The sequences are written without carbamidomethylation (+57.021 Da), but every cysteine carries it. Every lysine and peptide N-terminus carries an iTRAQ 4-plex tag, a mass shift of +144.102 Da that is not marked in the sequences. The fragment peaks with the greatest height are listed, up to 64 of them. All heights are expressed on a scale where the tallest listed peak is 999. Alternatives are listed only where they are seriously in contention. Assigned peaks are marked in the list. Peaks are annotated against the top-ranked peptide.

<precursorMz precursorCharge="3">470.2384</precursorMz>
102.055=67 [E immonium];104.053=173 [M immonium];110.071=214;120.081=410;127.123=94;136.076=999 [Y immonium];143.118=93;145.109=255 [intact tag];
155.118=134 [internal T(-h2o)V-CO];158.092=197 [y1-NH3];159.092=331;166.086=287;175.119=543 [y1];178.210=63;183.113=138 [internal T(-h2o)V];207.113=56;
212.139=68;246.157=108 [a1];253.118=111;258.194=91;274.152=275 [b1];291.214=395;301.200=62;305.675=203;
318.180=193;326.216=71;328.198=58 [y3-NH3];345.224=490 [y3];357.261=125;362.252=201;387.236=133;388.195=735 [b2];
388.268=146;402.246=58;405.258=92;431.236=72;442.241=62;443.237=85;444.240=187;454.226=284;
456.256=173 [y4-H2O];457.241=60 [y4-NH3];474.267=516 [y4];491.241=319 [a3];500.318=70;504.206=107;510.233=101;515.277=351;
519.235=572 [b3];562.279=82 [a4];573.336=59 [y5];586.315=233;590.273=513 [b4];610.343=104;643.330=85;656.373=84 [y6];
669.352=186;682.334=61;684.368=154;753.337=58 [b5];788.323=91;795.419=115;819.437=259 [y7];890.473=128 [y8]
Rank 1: ENMAYT(-h2o)VEGIR
Posterior probability: 90%
Other candidates: -
Modifications: dehydration on T6
Molecular formula: C58[13C]3H97N16[15N]O19S
Backbone bonds with an ion: 9 of 10
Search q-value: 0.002
Measured neutral mass: 1407.693 Da
Residues the ladder does not order: G9-I10

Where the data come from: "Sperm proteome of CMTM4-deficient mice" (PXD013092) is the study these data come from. Organism of origin: Mus musculus. Experimental condition: material: sperm; itraq mix: Cmtm4 knockout and wild type. Proteins were subjected to digestion with trypsin. Spectrometer: Q Exactive.